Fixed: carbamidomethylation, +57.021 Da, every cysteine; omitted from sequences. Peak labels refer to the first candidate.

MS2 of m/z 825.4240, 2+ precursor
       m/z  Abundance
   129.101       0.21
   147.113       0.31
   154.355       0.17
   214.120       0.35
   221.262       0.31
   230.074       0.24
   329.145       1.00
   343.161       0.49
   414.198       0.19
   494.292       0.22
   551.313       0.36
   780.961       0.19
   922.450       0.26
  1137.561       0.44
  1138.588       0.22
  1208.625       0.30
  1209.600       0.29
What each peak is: y1-H2O = 129.101, y1 = 147.113, b2 = 214.120, b3 = 329.145, int(NDL) = 343.161, int(NDLA) = 414.198, y4 = 494.292, y5 = 551.313, y10 = 1137.561, y11 = 1208.625
Candidates, best first:
  VNDLASQEELGFTVK, probability 99%
Modifications: none | Formula: C72H116N18O26 | Calculated monoisotopic mass: 1648.8308 Da | Precursor error: +1.6 ppm | Bond coverage: 7 of 14 | Source protein: DNA ligase (ligA, Q04KH2) | Protein positions: 279-293 | Neutral mass: 1648.833 Da | Residues the ladder does not order: V1-N2, S6-L10, F12-V14

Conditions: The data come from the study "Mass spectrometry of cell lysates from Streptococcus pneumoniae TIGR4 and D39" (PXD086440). Species in the dataset: Streptococcus pneumoniae TIGR4 and Streptococcus pneumoniae D39. Sample details: strain: TIGR4; genotype: wild type; material: cell lysate; extract: size-exclusion fractions 4-5, >10 kDa, SDS-PAGE band. Proteolysis was carried out with trypsin. Which instrument? Q Exactive HF.